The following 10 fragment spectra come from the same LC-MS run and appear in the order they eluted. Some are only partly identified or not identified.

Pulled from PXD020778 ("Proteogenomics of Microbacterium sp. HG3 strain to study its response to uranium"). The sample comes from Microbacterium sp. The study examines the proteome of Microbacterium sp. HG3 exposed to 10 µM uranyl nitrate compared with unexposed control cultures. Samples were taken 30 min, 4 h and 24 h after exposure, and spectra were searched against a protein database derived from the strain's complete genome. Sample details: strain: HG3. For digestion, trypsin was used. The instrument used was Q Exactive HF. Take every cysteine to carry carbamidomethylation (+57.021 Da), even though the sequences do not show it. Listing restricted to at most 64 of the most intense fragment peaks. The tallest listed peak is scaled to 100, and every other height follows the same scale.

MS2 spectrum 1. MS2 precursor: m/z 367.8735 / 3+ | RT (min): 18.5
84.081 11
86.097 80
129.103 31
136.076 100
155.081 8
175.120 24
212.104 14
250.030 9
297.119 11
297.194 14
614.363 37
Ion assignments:
175.12 → y1+
129.10 → b2++
84.08 → imm. K-NH3
Plausible peptides: {"KKPAPEEFR": "60%"}

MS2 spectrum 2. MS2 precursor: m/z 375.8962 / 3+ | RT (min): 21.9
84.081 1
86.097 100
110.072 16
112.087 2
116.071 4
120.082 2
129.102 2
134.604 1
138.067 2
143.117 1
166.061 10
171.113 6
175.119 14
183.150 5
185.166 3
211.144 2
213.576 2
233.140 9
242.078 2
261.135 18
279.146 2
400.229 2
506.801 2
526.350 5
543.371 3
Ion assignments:
175.12 → y1+
543.37 → y4+
506.80 → y9++
171.11 → b2+
526.35 → y4-NH3+
143.12 → a2+
183.15 → PI-CO internal
211.14 → PI internal
86.10 → imm. L/I
112.09 → imm. R-NH3
Plausible peptides: {"IGSDPILVRR": "90%"}

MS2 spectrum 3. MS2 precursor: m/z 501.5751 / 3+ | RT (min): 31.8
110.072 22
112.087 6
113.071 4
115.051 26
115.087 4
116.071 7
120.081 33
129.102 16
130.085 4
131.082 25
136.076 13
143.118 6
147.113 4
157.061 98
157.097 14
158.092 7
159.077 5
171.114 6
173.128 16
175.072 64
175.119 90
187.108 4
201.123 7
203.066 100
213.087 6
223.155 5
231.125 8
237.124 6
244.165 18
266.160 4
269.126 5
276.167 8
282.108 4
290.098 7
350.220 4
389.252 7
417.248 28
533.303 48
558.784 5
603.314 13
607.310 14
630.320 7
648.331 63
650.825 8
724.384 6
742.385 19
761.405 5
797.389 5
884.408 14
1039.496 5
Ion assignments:
175.12 → y1+
417.25 → y3+
603.31 → y5+
558.78 → y9++
607.31 → y10++
650.83 → y11++
203.07 → b2+
290.10 → b3+
158.09 → y1-NH3+
742.39 → y6-NH3+
175.07 → a2+
112.09 → imm. R-NH3
Plausible peptides: {"SDSPDEIRADIER": "99%"}

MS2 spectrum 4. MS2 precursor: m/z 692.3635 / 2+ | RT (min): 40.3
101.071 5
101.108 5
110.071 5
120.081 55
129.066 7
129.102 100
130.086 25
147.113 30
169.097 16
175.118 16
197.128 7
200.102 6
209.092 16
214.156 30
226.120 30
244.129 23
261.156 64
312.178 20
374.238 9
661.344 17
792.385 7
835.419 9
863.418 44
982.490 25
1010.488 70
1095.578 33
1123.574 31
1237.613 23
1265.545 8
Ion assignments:
147.11 → y1+
261.16 → y2+
374.24 → y3+
661.34 → b5+
792.39 → b6+
863.42 → b7+
1010.49 → b8+
1123.57 → b9+
1237.61 → b10+
129.10 → y1-H2O+
130.09 → y1-NH3+
244.13 → y2-NH3+
835.42 → a7+
982.49 → a8+
1095.58 → a9+
101.07 → imm. Q
101.11 → imm. K
120.08 → imm. F
Plausible peptides: {"TRFQQMAFLNK": "99%"}

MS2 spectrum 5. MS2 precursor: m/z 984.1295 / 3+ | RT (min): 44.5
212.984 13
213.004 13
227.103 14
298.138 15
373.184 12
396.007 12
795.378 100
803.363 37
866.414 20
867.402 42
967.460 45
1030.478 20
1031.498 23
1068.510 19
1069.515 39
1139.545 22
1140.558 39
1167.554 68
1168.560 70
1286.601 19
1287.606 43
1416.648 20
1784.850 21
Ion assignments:
795.38 → y7+
866.41 → y8+
967.46 → y9+
1068.51 → y10+
1139.55 → y11+
1286.60 → y12+
373.18 → b3+
803.36 → b7+
1167.55 → b10+
1069.52 → b20-H2O++
227.10 → PE internal
298.14 → PEA internal
1168.56 → b10+ M+1
Plausible peptides: {"SERPAFDLNHPEAAEFATTAPGEREAH": "90%"}

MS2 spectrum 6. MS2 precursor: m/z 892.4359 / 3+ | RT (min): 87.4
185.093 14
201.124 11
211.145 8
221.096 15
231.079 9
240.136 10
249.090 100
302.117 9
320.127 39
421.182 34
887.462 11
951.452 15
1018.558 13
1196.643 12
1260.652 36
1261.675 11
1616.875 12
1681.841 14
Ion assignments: none made
Plausible peptides: unknown

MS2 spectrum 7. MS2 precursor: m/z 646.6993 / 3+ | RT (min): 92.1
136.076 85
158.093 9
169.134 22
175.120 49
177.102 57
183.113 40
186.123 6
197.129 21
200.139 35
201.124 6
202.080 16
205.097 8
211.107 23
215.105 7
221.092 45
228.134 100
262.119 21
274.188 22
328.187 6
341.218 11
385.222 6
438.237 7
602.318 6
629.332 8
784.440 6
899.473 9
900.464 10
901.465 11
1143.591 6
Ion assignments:
175.12 → y1+
629.33 → y12++
228.13 → b2+
341.22 → b3+
158.09 → y1-NH3+
211.11 → b2-NH3+
438.24 → b4-NH3+
200.14 → a2+
Plausible peptides: {"LNLNLLGEAVLGEAEARR": "60%"}

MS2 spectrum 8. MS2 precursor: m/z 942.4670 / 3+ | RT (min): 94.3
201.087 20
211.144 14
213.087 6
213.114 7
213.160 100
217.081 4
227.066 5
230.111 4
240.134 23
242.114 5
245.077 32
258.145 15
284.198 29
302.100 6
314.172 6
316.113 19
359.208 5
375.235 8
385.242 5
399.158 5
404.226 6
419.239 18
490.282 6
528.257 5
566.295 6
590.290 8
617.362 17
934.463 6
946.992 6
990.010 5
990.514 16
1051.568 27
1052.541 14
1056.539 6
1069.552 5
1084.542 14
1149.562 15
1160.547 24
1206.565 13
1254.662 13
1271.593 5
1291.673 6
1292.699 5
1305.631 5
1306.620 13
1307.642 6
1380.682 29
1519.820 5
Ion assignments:
375.24 → y3+
617.36 → y5+
1051.57 → y8+
1056.54 → y20++
1149.56 → y22++
1271.59 → y24++
213.16 → b2+
284.20 → b3+
1206.57 → y10-NH3+
1305.63 → y11-NH3+
302.10 → DEG internal
314.17 → LAE internal
316.11 → AED internal
Plausible peptides: {"VLAEDEGM[+15.9949]SAGLAATAVGDYRDLETVR": "90%"}

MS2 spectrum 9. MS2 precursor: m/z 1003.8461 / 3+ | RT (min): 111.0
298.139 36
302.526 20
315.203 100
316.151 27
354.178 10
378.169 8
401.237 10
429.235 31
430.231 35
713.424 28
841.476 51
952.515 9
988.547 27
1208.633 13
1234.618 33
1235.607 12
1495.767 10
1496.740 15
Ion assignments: none made
Plausible peptides: none found

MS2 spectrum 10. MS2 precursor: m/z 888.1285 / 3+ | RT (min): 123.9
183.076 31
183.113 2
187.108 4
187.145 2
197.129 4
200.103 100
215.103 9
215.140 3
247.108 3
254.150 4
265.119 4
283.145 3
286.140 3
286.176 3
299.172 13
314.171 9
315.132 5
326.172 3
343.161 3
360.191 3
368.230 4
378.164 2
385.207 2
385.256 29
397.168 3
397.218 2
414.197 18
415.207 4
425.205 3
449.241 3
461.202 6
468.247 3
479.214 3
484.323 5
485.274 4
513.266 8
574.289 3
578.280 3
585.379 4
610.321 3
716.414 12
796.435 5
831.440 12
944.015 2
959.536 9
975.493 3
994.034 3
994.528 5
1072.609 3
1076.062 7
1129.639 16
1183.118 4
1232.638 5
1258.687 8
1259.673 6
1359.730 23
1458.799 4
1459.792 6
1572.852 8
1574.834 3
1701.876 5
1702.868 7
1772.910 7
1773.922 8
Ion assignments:
385.26 → y3+
484.32 → y4+
585.38 → y5+
716.41 → y6+
831.44 → y7+
959.54 → y8+
1072.61 → y9+
1129.64 → y10+
1258.69 → y11+
1359.73 → y12+
1458.80 → y13+
1572.85 → y14+
1701.88 → y15+
1772.91 → y16+
994.03 → y18++
200.10 → b2+
299.17 → b3+
414.20 → b4+
513.27 → b5+
368.23 → y3-NH3+
183.08 → b2-NH3+
397.17 → b4-NH3+
485.27 → a5+
187.11 → VD-CO internal
187.15 → TL-CO internal
197.13 → VP internal
215.10 → VD internal
215.14 → TL internal
247.11 → YT-H2O internal
265.12 → YT internal
286.18 → TLA internal
314.17 → VDV internal
315.13 → AEN internal
343.16 → QVD internal
378.16 → DVY internal
449.24 → YTLA internal
479.21 → DVYT internal
994.53 → y18++ M+1
1459.79 → y13+ M+1
1702.87 → y15+ M+1
1773.92 → y16+ M+1
Plausible peptides: {"AQVDVYTLAENVTEGLKDMTVPLR": "99%"}